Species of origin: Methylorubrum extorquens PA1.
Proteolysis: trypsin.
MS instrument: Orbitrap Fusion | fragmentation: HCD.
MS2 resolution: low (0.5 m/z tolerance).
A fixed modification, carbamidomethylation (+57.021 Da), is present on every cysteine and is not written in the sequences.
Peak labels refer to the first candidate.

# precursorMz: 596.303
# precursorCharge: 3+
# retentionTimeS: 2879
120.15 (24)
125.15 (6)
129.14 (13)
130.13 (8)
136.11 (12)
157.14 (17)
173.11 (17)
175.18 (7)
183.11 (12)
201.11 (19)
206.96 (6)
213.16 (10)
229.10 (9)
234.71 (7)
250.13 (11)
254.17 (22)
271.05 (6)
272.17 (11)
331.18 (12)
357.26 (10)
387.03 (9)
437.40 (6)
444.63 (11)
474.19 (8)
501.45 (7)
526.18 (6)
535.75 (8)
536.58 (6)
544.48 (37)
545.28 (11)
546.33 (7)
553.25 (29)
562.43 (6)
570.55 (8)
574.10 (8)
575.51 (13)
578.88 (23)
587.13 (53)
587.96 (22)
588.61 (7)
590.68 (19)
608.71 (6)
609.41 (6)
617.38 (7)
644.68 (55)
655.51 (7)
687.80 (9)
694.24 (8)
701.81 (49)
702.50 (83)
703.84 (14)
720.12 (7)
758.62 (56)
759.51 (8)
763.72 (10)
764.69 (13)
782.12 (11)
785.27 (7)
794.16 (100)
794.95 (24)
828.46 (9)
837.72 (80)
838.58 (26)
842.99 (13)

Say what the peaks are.
157.14,y1-H2O
173.11,a2
175.18,y1
183.11,b2-H2O
201.11,b2
254.17,b3-H2O
272.17,b3
331.18,y2
357.26,a4 or y10-H2O+++
444.63,y8++
544.48,y10++
608.71,y11++
644.68,y12++
655.51,b14-H2O++
701.81,y13++
758.62,y14++
794.16,y15++
837.72,y16++

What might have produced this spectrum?
LSAIDAEAEGLGAEERR (prob. 0.99)

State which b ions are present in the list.
b2 and b3.

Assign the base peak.
The signal at m/z 794.16 is annotated y15++: the last 15 residues (AIDAEAEGLGAEERR), charge 2+.

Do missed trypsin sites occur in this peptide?
The count is 1, after R16.